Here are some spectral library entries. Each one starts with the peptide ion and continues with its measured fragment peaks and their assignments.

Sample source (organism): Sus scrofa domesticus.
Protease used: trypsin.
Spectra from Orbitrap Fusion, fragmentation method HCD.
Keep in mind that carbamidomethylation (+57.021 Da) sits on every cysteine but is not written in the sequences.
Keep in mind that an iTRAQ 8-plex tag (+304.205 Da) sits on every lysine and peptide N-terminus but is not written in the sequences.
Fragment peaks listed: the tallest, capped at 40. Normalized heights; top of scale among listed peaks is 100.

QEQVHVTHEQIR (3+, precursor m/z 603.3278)
110.071(100) imm(H)
141.094(5)
147.110(5)
153.107(8)
175.119(25) y1
203.184(6)
209.140(18) VH-28 internal
237.135(13) VH internal
239.114(8) TH internal
240.097(7) EQ-18 internal
258.108(10) EQ internal
281.658(7)
290.171(5)
305.207(6)
341.686(9) y5(2+)
345.689(5)
368.156(8) THE internal
416.262(15) y3
433.267(47) b1
449.753(11)
463.751(20) b5(2+)
496.216(7) THEQ internal
510.273(9) y8(2+)
534.315(6) a2
545.303(17) y4
562.309(36) b2
579.338(9)
662.374(11) a3
682.363(28) y5
690.368(82) b3
739.381(6)
761.443(13) a4
766.388(7) y6-17
774.411(6)
783.411(82) y6
789.436(58) b4
882.480(49) y7
902.470(14)
926.496(6) b5
1019.540(26) y8
Posterior probability: 99%

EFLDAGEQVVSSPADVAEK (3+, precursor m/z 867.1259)
141.092(13)
143.101(16)
147.110(13)
169.097(13) PA internal
187.072(45) DA internal
201.179(20)
203.184(23)
205.191(16)
219.190(22)
221.194(17)
240.098(16) EQ-18 internal
258.108(18) EQ internal
284.124(54) PAD internal
305.206(22)
315.130(16) GEQ internal
355.199(14)
405.217(13)
434.250(58) b1
440.737(19)
451.314(69) y1
469.252(19)
533.769(17)
580.357(35) y2
581.319(51) b2
647.330(22)
651.394(64) y3
694.402(42) b3
750.467(25) y4
809.431(95) b4
865.490(23) y5
880.467(74) b5
936.516(18) y6
937.489(69) b6
1033.576(71) y7
1066.531(67) b7
1120.606(17) y8
1194.589(100) b8
1207.638(25) y9
1293.652(31) b9
1306.716(13) y10
Posterior probability: 99%

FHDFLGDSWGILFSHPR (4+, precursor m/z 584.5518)
110.071(43) imm(H)
130.065(80)
141.093(10)
147.110(9)
159.092(82) imm(W)
175.119(27) y1
203.184(10)
233.165(13)
255.146(22) y2-17
272.172(45) y2
295.171(14) b2(2+)
305.207(15)
352.685(100) b3(2+)
372.168(10) FSH internal
400.162(10) HDF internal
409.231(16) y3
412.222(25)
418.292(22)
424.281(12) a1
426.219(55) b4(2+)
451.319(14)
452.275(50) b1
468.763(10)
482.758(18) b5(2+)
496.264(59) y4
511.272(13) b6(2+)
517.360(16)
568.785(39) b7(2+)
589.337(14) b2
603.296(17) b8-18(2+)
612.302(21) b8(2+)
614.382(10)
643.332(98) y5
704.363(30) b3
724.846(29) b10-18(2+)
756.416(77) y6
851.431(15) b4
926.521(23) y8
964.512(11) b5
1136.565(10) b7
Posterior probability: 99%